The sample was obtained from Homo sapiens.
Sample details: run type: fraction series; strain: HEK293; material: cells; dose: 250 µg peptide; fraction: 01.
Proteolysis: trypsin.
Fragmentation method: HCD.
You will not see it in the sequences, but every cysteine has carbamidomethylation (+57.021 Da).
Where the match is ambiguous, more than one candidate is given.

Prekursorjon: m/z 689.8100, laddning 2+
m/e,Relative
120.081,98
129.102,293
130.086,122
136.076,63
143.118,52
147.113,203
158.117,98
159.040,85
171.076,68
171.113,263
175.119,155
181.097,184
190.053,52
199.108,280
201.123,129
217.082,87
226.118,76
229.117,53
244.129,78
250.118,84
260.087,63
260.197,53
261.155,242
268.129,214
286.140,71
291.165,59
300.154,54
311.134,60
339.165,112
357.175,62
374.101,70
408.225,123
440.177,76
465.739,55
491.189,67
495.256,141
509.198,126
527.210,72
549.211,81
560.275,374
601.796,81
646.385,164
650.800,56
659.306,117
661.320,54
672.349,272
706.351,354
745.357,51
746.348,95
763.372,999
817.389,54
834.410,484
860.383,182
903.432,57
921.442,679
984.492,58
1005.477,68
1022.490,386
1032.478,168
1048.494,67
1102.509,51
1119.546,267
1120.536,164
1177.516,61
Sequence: (+43.01)-DTPTSAGPNSFNK
Match probability: 99%
Other candidates: none
Molecular formula: C57H87N17O23; Calculated monoisotopic mass: 1377.6161 Da; Source protein: PEST proteolytic signal-containing nuclear protein (PCNP, Q8WW12)
Annotated peaks: imm. F = 120.081; y1-H2O+ = 129.102; y1-NH3+ = 130.086; y1+ = 147.113; b1+ = 159.040; TP-CO internal = 171.113; TP-H2O internal = 181.097; TP internal = 199.108; AGP internal = 226.118; y2-NH3+ = 244.129; b2+ = 260.087; y2+ = 261.155; PTS-H2O internal = 268.129; PTS internal = 286.140; TPT internal = 300.154; PTSA internal = 357.175; y3+ = 408.225; b4-H2O+ = 440.177; y4+ = 495.256; b5-H2O+ = 527.210; y11++ = 560.275; y12-H2O++ = 601.796; y6+ = 706.351; y7-H2O+ = 745.357; y7-NH3+ = 746.348; y7+ = 763.372; y8-NH3+ = 817.389; y8+ = 834.410; y9-H2O+ = 903.432; y9+ = 921.442; y10+ = 1022.490; y11-NH3+ = 1102.509; y11+ = 1119.546